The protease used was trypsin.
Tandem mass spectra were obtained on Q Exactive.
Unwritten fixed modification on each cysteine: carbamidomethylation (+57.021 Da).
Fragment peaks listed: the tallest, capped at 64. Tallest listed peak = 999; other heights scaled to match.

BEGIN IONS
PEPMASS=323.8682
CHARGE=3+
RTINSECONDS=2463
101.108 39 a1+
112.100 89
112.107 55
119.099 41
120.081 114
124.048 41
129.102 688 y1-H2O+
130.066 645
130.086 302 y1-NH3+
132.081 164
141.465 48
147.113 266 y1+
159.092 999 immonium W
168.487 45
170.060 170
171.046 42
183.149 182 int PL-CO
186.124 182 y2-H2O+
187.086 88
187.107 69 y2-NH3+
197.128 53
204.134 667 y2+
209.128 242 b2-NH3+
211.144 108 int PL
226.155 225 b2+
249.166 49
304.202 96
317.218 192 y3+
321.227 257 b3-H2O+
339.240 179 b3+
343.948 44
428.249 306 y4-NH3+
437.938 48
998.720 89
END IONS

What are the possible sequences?
1) KPLWQLGK: 0.99

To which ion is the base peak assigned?
mz=159.092; ion=immonium W; description=the immonium ion of tryptophan

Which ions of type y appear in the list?
y1, y2 and y3.

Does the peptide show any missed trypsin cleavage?
No missed sites.

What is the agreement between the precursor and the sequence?
The expected m/z is 323.8675, making the error +2.1 ppm.